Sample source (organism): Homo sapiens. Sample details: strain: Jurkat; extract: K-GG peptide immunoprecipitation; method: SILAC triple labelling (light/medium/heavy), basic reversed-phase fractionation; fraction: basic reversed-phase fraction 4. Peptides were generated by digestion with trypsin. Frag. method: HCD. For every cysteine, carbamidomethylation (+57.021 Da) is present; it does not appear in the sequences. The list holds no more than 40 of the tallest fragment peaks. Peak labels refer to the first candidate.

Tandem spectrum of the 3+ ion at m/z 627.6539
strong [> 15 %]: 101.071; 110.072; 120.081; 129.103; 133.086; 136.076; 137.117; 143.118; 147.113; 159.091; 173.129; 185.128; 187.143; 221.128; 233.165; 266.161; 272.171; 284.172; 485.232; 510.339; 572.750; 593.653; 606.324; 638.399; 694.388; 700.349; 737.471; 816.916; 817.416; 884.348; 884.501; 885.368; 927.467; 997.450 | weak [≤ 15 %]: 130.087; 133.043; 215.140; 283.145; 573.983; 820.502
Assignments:
y1	147.113
y2	284.172
y4	510.339
y5	638.399
y6	737.471
y7	884.501
y13++	816.916
b8	997.450
b9++	572.750
y1-H2O	129.103
y1-NH3	130.087
y2-H2O	266.161
y7-CH4SO	820.502
a2	221.128
precursor-CH4SO+++	606.324
immonium Q	101.071
immonium H	110.072
immonium F	120.081
immonium C(cam)	133.043
y13++ isotope	817.416
Ranking: {"TFDRFCGLM(+15.99)VQLLHK": 0.99}
Modifications: oxidation on M9
Monoisotopic mass: 1879.9437 Da
Precursor mass error: -2.0 ppm
Explained intensity: 58%
Backbone bonds with an ion: 7 of 14
From protein: Ribosomal RNA small subunit methyltransferase NEP1 (EMG1, Q92979)
Location: 129-143
Observed mass: 1879.940 Da